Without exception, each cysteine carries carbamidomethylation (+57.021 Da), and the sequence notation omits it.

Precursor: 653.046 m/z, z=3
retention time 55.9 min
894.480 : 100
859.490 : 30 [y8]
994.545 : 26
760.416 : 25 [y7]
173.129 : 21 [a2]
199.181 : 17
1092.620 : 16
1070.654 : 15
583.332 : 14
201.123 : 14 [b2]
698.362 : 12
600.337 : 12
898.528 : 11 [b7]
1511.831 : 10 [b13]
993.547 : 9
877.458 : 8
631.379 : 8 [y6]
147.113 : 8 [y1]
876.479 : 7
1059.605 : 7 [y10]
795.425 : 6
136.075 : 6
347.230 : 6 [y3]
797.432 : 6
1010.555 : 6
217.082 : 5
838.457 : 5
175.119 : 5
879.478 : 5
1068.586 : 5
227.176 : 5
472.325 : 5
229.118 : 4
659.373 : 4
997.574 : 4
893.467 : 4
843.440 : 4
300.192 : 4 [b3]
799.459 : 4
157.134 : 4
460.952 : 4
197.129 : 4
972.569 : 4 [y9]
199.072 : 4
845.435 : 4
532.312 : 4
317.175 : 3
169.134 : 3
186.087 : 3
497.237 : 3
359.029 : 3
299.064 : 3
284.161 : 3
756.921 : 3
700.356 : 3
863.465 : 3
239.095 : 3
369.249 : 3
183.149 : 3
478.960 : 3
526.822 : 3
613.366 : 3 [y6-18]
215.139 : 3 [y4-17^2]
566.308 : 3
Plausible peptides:
#1 SLVRKWQSLVEANVTVK - 0.99
Modifications: none; Chemical formula: C88H149N25O25; Intensity explained: 28%; Source protein: Small ribosomal subunit protein eS1 (RPS1, P40910); Residues: 112-128; Neutral mass: 1956.116 Da

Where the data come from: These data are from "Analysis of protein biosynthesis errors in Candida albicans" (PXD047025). The sample originates from Candida albicans. Recorded for this sample: strain: T0; genotype: wild type; material: cells; medium: YPD; time: exponential phase (OD 1.0-1.5). The digestion used trypsin. Acquisition instrument: Q Exactive.